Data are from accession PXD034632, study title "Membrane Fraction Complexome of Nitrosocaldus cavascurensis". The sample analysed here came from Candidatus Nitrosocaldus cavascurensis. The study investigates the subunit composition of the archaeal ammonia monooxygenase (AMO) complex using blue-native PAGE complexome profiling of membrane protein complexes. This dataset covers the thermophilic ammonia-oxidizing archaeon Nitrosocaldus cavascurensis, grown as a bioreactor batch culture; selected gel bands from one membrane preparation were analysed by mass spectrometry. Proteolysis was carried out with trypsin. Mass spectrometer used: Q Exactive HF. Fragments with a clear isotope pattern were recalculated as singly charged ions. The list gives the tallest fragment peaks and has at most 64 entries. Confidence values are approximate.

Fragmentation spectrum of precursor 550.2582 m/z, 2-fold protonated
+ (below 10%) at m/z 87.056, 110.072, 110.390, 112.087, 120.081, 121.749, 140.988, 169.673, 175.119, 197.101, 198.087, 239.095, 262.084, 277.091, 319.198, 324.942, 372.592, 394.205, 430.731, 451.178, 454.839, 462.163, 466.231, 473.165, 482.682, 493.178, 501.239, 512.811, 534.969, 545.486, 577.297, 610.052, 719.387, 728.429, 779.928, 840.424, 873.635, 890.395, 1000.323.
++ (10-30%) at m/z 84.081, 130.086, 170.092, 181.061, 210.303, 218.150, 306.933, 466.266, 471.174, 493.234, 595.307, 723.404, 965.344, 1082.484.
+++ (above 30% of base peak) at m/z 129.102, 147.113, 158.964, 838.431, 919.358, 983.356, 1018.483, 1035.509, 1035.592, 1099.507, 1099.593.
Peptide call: NM[Oxidation]DKEFTAK
P(correct): 0.99
PTMs: oxidation on M2
Molecular formula: C46H74N12O17S
Error: +0.3 ppm
Cleavages seen: 8 of 8
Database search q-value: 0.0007
Protein's organism: Candidatus Nitrosocaldus
Neutral mass: 1098.502 Da
Residues whose order the peaks leave open: none
Assignments:
- 1099.507: precursor
- 129.102: y1-H2O
- 838.431: y7
- 147.113: y1
- 84.081: imm(K-NH3)
- 493.234: y8++
- 723.404: y6
- 130.086: y1-NH3
- 595.307: y5
- 218.150: y2
- 466.266: y4
- 319.198: y3
- 262.084: b2
- 87.056: a1
- 120.081: imm(F)
- 198.087: b2-CH4SO
- 577.297: y5-H2O